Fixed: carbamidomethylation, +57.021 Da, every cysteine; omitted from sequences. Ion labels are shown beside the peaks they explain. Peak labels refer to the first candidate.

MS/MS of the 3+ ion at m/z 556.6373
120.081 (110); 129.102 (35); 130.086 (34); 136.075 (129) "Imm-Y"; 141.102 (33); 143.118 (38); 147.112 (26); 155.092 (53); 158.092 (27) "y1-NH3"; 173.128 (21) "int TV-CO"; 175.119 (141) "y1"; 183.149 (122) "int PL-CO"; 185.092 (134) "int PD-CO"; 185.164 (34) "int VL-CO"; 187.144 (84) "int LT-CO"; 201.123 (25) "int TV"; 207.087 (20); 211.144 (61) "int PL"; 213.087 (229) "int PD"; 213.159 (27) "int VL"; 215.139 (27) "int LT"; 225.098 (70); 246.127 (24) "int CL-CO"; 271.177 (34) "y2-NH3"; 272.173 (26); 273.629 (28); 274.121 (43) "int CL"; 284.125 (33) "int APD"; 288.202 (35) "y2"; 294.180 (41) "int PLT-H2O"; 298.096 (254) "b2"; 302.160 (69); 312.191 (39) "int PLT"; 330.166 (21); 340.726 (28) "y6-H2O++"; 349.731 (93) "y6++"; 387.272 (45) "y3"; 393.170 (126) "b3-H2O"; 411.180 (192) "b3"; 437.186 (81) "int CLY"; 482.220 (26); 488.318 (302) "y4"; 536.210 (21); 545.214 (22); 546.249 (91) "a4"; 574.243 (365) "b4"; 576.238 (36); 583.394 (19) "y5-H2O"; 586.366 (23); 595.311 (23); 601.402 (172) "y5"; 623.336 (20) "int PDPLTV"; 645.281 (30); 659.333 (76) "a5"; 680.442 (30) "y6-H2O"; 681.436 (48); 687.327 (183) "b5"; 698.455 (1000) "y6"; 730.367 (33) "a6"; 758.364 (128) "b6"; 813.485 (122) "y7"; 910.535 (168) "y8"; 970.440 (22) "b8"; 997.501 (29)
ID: HCLYIAPDPLTVLR (prob. 0.99)
Modified residues: only the fixed ones; Elemental formula: C76H122N20O20S; Error: +2.1 ppm; Bond coverage: 12 of 13; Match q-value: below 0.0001; Precursor neutral mass: 1666.890 Da

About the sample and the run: The analysed material came from Ovis aries. Sample details: strain: hair sheep. Peptides were generated by digestion with trypsin. Acquired on Q Exactive Plus.